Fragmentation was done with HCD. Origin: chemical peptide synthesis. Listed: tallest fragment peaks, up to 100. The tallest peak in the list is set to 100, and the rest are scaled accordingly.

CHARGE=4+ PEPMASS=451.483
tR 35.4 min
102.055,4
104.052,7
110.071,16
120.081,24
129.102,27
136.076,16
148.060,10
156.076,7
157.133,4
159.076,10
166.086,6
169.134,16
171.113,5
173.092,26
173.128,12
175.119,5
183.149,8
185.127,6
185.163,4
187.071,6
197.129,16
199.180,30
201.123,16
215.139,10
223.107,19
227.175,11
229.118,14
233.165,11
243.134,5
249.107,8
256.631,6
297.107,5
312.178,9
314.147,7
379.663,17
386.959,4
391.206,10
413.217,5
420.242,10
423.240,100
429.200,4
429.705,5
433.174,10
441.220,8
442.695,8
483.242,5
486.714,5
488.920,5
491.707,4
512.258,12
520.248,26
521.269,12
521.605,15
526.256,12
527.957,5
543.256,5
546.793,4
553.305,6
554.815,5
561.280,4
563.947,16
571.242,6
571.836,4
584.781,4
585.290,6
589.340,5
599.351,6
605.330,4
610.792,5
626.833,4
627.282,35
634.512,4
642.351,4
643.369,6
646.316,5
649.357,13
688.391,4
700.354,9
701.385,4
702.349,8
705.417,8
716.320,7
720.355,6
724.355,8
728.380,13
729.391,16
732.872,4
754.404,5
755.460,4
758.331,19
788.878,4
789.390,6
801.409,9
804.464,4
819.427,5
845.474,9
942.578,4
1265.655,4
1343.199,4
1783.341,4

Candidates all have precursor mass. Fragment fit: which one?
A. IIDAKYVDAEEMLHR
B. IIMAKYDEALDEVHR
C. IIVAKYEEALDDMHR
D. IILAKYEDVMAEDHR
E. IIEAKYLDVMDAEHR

The answer is E. b and y ions matched to peaks: 7 for A, 6 for B, 7 for C, 12 for D and 18 for E.

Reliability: high, 99%
What each peak is: 175.119 y1 | 312.178 y2 | 441.220 y3 | 512.258 y4 | 256.631 y4++ | 627.282 y5 | 314.147 y5++ | 758.331 y6 | 379.663 y6++ | 429.200 y7++ | 486.714 y8++ | 543.256 y9++ | 724.355 y12++ | 483.242 y12+++ | 788.878 y13++ | 526.256 y13+++ | 563.947 y14+++ | 227.175 b2 | 701.385 b6-NH3 | 199.180 a2 | 102.055 imm(E) | 104.052 imm(M) | 110.071 imm(H) | 136.076 imm(Y)